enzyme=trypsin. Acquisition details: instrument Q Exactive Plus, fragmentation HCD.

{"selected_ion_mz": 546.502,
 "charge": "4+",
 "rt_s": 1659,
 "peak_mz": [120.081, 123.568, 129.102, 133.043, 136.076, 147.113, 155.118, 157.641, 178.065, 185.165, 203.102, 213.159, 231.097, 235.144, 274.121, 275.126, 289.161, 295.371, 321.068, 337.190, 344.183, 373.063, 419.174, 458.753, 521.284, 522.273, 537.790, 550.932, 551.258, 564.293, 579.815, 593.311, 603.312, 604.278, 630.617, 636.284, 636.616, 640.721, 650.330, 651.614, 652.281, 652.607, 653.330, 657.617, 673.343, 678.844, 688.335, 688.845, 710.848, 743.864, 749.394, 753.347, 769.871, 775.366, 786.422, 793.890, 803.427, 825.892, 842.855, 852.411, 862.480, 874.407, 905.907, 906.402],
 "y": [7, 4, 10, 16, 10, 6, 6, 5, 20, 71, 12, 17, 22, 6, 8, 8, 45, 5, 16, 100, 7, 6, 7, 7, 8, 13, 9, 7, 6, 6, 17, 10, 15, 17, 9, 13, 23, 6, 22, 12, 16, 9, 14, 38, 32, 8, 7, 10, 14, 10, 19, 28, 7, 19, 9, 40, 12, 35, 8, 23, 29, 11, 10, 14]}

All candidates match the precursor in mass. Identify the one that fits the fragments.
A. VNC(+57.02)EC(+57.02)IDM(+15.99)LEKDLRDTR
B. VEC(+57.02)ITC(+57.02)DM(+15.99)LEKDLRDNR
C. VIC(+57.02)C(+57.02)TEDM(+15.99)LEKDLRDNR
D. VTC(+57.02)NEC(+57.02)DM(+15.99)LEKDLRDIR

Selected: C, VIC(+57.02)C(+57.02)TEDM(+15.99)LEKDLRDNR.

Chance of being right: 0.99
Peaks accounted for: 289.161 y2, 337.190 y5++, 458.753 y7++, 579.815 y9++, 653.330 y10++, 710.848 y11++, 775.366 y12++, 825.892 y13++, 550.932 y13+++, 905.907 y14++, 604.278 y14+++, 657.617 y15+++, 213.159 b2, 678.844 y11-CH4SO++, 793.890 y13-CH4SO++, 185.165 a2, 133.043 imm. C(cam), 906.402 y14++ isotope